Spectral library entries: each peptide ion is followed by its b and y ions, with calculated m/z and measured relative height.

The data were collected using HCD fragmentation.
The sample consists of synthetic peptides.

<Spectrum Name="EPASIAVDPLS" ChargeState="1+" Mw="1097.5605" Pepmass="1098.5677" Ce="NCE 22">
<mass_to_charge>219.134 227.103 298.140 316.187 385.172 431.214 498.256 530.282 569.293 601.319 668.361 714.403 783.388 801.435 872.472 880.441 969.525 993.525</mass_to_charge>
<intensity>1 1 1 17 2 12 14 3 30 17 54 6 100 5 2 2 1 20</intensity>
<ion>"y2" "b2" "b3" "y3" "b4" "y4" "b5" "y5" "b6" "y6" "b7" "y7" "b8" "y8" "y9" "b9" "y10" "b10"</ion>
</Spectrum>

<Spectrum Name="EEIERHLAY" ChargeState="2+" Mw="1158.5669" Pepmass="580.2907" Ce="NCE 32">
<mass_to_charge>182.081 253.118 259.092 372.177 394.706 397.693 451.248 454.235 489.754 503.261 515.769 657.320 659.362 788.405 794.379 901.489 907.463 978.500 1030.532</mass_to_charge>
<intensity>30 26 32 3 2 46 8 42 42 4 5 25 16 38 100 49 17 8 5</intensity>
<ion>"y1" "y2" "b2" "b3" "y6^2+" "b6^2+" "y7^2+" "b7^2+" "b8^2+" "y4" "y8^2+" "b5" "y5" "y6" "b6" "y7" "b7" "b8" "y8"</ion>
</Spectrum>

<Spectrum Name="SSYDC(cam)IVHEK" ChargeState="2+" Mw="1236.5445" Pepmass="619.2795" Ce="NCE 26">
<mass_to_charge>147.113 175.071 276.155 413.214 450.716 453.162 512.283 532.247 575.763 625.367 785.397 825.345 900.424 962.404 1063.488 1091.446</mass_to_charge>
<intensity>12 25 21 52 4 13 30 100 42 16 46 4 79 13 47 9</intensity>
<ion>"y1" "b2" "y2" "y3" "y7^2+" "b4" "y4" "y8^2+" "y9^2+" "y5" "y6" "b7" "y7" "b8" "y8" "b9"</ion>
</Spectrum>

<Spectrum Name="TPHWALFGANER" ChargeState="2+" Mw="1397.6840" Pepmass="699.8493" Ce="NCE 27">
<mass_to_charge>175.119 199.108 336.167 418.204 489.242 522.246 532.270 546.263 593.283 600.799 649.325 693.331 706.367 806.416 853.436 877.453 1063.532 1200.591</mass_to_charge>
<intensity>2 1 5 1 1 2 1 4 2 100 5 7 1 9 1 25 19 4</intensity>
<ion>"y1" "b2" "b3" "y3" "y4" "b4" "y9^2+" "y5" "b5" "y10^2+" "y11^2+" "y6" "b6" "y7" "b7" "y8" "y9" "y10"</ion>
</Spectrum>